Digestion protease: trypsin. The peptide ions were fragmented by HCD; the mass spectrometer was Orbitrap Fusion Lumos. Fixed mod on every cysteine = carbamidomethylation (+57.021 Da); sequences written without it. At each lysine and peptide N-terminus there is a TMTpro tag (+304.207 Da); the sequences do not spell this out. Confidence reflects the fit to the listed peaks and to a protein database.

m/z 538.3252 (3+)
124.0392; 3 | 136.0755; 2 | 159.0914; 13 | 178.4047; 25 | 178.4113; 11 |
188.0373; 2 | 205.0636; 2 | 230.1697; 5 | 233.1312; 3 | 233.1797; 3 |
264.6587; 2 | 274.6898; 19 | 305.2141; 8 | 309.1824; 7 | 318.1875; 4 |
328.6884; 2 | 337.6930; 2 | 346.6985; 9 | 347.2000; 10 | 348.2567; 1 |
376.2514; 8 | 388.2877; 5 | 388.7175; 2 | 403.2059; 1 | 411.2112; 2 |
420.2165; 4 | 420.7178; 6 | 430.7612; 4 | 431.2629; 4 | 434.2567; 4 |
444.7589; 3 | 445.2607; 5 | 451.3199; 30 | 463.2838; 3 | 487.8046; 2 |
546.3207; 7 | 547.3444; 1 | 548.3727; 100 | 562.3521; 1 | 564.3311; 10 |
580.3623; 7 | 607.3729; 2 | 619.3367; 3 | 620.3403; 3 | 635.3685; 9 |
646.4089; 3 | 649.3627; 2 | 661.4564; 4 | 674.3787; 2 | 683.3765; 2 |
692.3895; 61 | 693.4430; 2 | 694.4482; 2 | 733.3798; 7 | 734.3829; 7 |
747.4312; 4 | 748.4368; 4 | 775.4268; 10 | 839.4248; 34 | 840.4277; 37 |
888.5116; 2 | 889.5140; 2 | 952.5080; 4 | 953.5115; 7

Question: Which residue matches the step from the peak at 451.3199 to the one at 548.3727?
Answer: The peaks are 97.0528 apart, matching proline (P) with residue mass 97.0528.

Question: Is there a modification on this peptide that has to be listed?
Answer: Yes. Mods: oxidation on M6.

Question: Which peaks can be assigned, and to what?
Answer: 451.3199 is y1 | 548.3727 is y2 | 274.6898 is y2^2 | 661.4564 is y3 | 376.2514 is b1 | 463.2838 is b2 | 564.3311 is b3 | 635.3685 is b4 | 692.3895 is b5 | 839.4248 is b6 | 952.5080 is b7 | 546.3207 is b3-H2O | 674.3787 is b5-H2O | 775.4268 is b6-CH4SO | 888.5116 is b7-CH4SO | 348.2567 is a1 | 607.3729 is a4 | 205.0636 is int GM[Oxidation] | 305.2141 is cleaved tag

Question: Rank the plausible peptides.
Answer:
1. ASTAGM[Oxidation]ILPK, very strong, 99%

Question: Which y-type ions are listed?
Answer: y1, y2 and y3.